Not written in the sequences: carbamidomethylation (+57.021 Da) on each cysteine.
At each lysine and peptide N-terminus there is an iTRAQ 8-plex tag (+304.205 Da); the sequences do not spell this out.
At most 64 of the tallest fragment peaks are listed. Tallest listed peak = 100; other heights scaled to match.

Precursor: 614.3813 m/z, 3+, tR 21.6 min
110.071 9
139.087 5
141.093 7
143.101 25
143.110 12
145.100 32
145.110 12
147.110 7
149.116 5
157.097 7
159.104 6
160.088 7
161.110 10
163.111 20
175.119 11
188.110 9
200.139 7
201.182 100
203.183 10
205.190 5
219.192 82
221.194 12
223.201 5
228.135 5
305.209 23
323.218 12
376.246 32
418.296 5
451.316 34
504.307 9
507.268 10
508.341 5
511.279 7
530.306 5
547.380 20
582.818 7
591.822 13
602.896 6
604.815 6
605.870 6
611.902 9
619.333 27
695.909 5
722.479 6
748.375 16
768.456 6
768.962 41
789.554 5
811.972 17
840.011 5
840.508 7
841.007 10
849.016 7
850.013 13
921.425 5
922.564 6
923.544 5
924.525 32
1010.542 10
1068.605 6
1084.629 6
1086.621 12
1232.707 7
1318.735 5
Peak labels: 451.32 y1, 547.38 y4^2, 611.90 y5^2, 376.25 b1, 504.31 b2, 619.33 b3, 748.38 b4, 695.91 b7^2, 602.90 y5-H2O^2, 305.21 whole tag
Peptide matches:
#1 AQDEPIKK - almost certain, 98%
Mods: only the fixed ones | Elemental formula: C61[13C]21H141N20[15N]3O23 | Theoretical neutral mass: 1840.1186 Da | Share of listed intensity explained: 21% | Backbone bonds with an ion: 5 of 7 | Neutral mass: 1840.122 Da | Order taken from the database: P5-K7

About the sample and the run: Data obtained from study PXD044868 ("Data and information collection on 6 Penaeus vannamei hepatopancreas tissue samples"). The sample is from Penaeus vannamei. Sample details: material: hepatopancreas; treatment: white spot syndrome virus infection; time: 12 h post infection. Digest: trypsin. Instrument of acquisition: Q Exactive HF.